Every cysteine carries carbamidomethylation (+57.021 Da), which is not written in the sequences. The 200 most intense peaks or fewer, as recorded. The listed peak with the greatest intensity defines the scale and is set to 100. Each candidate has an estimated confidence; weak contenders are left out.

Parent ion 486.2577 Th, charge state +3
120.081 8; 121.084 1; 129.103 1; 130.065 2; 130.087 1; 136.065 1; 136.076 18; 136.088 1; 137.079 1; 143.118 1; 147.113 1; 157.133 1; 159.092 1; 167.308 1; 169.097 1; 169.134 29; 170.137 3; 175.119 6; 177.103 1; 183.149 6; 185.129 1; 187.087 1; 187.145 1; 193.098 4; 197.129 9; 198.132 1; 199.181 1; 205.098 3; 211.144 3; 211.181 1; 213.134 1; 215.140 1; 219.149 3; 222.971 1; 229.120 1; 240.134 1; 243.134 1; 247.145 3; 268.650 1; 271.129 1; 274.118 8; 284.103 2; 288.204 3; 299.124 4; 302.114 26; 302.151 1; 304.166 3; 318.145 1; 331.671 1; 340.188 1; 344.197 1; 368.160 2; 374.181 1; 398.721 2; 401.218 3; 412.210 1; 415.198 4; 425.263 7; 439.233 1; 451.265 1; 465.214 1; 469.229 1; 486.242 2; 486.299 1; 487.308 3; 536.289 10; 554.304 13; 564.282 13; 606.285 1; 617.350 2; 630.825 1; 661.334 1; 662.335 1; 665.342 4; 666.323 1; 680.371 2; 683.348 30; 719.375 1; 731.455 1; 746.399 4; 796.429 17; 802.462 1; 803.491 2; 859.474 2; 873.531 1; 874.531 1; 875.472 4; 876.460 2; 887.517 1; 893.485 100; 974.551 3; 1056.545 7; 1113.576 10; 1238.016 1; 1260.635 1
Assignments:
- 120.08: immonium F
- 121.08: immonium F 13C
- 136.08: immonium Y
- 137.08: immonium Y 13C
- 169.13: a2+
- 170.14: a2+ 13C
- 175.12: y1+
- 177.10: internal FG-CO
- 183.15: internal PL-CO
- 197.13: b2+
- 198.13: b2+ 13C
- 205.10: internal FG
- 211.14: internal PL
- 213.13: y3++
- 215.14: internal LE-CO
- 219.15: internal VF-CO
- 243.13: internal LE
- 247.15: internal VF
- 268.65: y4-H2O++
- 288.20: y2+
- 304.17: internal VFG
- 318.15: internal GYP
- 340.19: internal PLE
- 344.20: b3+
- 368.16: internal FGY
- 398.72: y6++
- 401.22: b4+
- 425.26: y3+
- 465.21: internal FGYP
- 469.23: internal PLEE
- 536.29: y4-H2O+
- 554.30: y4+
- 564.28: b5+
- 606.29: internal PLEEH
- 630.83: y10++
- 661.33: b6+
- 665.34: y5-H2O+
- 666.32: y5-NH3+
- 683.35: y5+
- 719.38: internal PLEEHL
- 796.43: y6+
- 875.47: y7-H2O+
- 876.46: y7-NH3+
- 893.49: y7+
- 1056.55: y8+
- 1113.58: y9+
- 1260.64: y10+
Peptide call: PVFGYPLEEHLR
How sure: confident
Formula: C69H101N17O18
Error: +0.2 ppm
Share of listed intensity explained: 78%
Bonds covered: 10 of 11
Order not fixed by the main ion series: P1-V2

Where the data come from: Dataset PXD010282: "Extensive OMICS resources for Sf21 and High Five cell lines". The study covers Spodoptera frugiperda and Trichoplusia ni. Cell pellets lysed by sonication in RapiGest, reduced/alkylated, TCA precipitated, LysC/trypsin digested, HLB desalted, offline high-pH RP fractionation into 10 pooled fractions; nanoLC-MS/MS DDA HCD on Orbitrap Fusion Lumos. Recorded for this sample: strain: High Five; material: cells; extract: tryptic peptides, high pH reversed-phase prefractionated; method: MaxQuant Andromeda peak list, HCD FTMS. Protein cleavage by trypsin. Fragment peaks have been charge-reduced to 1+ wherever their charge could be determined.